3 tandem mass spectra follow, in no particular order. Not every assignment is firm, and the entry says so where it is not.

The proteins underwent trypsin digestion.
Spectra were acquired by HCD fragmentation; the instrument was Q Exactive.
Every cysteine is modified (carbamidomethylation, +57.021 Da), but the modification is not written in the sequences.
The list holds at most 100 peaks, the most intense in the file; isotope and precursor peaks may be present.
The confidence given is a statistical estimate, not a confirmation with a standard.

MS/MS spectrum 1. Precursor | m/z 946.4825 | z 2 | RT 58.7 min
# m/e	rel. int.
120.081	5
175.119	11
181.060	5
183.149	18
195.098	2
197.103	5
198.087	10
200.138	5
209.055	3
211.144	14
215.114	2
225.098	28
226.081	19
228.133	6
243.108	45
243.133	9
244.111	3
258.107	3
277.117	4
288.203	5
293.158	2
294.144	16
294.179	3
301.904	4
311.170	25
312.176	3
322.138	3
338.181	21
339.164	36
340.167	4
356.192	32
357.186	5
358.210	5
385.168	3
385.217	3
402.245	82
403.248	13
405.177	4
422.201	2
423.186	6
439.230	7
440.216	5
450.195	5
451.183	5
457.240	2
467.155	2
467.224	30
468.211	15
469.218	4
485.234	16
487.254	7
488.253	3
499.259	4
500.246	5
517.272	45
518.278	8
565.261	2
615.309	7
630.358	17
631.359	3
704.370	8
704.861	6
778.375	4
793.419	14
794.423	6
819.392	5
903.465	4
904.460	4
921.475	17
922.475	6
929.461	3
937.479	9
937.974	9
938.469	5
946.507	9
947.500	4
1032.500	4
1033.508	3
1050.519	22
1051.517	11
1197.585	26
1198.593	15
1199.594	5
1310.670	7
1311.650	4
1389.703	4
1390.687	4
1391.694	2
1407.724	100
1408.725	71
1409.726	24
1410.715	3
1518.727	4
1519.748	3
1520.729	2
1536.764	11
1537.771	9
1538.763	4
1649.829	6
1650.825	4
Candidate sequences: no peptide assigned

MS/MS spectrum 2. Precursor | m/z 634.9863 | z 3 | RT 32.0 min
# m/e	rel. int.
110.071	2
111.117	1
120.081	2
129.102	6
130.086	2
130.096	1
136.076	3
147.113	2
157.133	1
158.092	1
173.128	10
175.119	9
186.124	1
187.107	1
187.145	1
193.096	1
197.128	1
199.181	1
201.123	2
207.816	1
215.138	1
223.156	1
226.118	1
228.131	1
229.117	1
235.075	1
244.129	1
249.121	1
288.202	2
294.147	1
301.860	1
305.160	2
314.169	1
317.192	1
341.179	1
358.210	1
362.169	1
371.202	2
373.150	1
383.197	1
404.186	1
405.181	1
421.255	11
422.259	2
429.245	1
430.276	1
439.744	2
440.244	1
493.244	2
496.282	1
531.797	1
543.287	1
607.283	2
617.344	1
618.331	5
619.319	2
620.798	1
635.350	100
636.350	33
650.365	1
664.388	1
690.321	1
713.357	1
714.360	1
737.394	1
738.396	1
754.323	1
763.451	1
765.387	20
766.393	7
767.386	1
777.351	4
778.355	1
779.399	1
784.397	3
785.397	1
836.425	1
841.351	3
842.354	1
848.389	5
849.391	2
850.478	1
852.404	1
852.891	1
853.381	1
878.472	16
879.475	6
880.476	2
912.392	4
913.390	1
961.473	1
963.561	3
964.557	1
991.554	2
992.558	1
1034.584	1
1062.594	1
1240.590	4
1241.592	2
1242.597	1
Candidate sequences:
- DVRPPAELIASM[+15.9949]NAQM[+15.9949]K [0.99]
Interpreted peaks: 147.113 y1; 294.147 y2; 493.244 y4; 607.283 y5; 754.323 y6; 841.351 y7; 912.392 y8; 371.202 b3; 765.387 b7; 383.197 b7^2+; 878.472 b8; 439.744 b8^2+; 991.554 b9; 496.282 b9^2+; 1062.594 b10; 531.797 b10^2+; 129.102 y1-H2O; 130.086 y1-NH3; 358.210 y3-CH4SO; 405.181 y3-NH3; 429.245 y4-CH4SO; 543.287 y5-CH4SO; 690.321 y6-CH4SO; 777.351 y7-CH4SO; 848.389 y8-CH4SO; 961.473 y9-CH4SO; 226.118 b4-NH3^2+; 618.331 b6-H2O; 619.319 b6-NH3; 187.107 a2; 737.394 a7; 850.478 a8; 963.561 a9; 314.169 internal-AEL; 440.244 b8^2+ isotope; 738.396 a7 isotope; 766.393 b7 isotope; 778.355 y7-CH4SO isotope; 842.354 y7 isotope; 849.391 y8-CH4SO isotope; 879.475 b8 isotope; 880.476 b8 2nd isotope; 913.390 y8 isotope; 964.557 a9 isotope; 992.558 b9 isotope

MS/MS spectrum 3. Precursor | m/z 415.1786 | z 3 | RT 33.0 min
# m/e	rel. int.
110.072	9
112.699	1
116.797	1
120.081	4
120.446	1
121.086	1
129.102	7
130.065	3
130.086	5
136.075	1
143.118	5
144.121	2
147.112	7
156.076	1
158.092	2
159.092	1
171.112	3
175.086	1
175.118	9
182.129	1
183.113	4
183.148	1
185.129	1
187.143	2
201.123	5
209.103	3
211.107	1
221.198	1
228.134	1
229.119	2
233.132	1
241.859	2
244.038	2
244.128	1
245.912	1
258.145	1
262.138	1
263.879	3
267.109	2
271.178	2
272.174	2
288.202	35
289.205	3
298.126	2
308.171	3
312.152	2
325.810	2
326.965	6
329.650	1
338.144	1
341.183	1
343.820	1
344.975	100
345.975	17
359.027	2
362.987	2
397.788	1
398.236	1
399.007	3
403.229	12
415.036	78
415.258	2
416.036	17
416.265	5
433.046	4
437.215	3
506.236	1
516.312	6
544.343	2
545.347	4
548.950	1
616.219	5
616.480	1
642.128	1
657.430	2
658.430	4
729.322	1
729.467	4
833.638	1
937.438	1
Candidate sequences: unknown